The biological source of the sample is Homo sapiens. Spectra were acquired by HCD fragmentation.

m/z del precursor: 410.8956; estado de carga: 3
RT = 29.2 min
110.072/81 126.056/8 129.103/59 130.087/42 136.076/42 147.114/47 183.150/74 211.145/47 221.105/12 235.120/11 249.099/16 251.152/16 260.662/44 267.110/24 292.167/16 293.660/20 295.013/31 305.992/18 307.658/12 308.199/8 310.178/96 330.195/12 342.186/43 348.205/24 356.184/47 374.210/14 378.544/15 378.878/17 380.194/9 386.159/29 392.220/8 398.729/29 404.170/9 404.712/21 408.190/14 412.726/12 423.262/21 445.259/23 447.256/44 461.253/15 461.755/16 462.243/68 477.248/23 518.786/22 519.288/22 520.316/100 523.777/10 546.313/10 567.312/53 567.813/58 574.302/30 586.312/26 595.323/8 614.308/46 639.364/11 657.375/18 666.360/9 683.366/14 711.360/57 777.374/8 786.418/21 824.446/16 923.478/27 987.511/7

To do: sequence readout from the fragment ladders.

The uncharged mass of the precursor at m/z 410.8956 (3+) is 1229.665 Da.

Starting from water plus a proton (19.018), the y series reads from the C-terminus:
y1 147.114: +128.096 = K
y2 310.178: +163.064 = Y
y3 423.262: +113.084 = L/I
y4 520.316: +97.054 = P
y5 657.375: +137.059 = H
y6 786.418: +129.043 = E
y7 923.478: +137.060 = H
Spacing between the final y ion and MH+: 307.19 = a stretch that the mass alone does not identify

From the N-terminus, the b series, with one proton (1.007) as its origin:
b 308.199: +307.192 = a stretch that the mass alone does not identify
b 445.259: +137.060 = H
b 574.302: +129.043 = E
b 711.360: +137.058 = H

These steps get as far as [307.192 Da]HEHPLYK, leaving the gaps open. Each L may be isoleucine.

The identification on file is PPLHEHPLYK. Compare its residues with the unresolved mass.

307.192 = PPL (calculated 307.190)
Peptide mass: 1229.656 Da (calculated).

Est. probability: 0.99
Peaks accounted for: 147.114: y1 +K | 310.178: y2 +Y | 423.262: y3 +L | 520.316: y4 +P | 260.662: y4 2+ | 657.375: y5 +H | 786.418: y6 +E | 923.478: y7 +H | 462.243: y7 2+ | 518.786: y8 2+ +L | 567.312: y9 2+ +P | 378.544: y9 3+ | 308.199: b3 +PPL | 445.259: b4 +H | 574.302: b5 +E | 711.360: b6 +H | 356.184: b6 2+ | 404.712: b7 2+ +P | 461.253: b8 2+ +L | 129.103: y1-H2O | 130.087: y1-NH3 | 292.167: y2-H2O | 683.366: a6 | 183.150: internal PL-CO | 211.145: internal PL | 235.120: internal HP | 249.099: internal HE-H2O | 251.152: internal LH | 267.110: internal HE | 348.205: internal PLH | 374.210: internal PLY | 380.194: internal LHE | 386.159: internal HEH-H2O | 404.170: internal HEH | 477.248: internal PLHE | 614.308: internal PLHEH | 110.072: imm. H | 136.076: imm. Y | 378.878: y9 3+ isotope | 461.755: b8 2+ isotope | 519.288: y8 2+ isotope | 567.813: y9 2+ isotope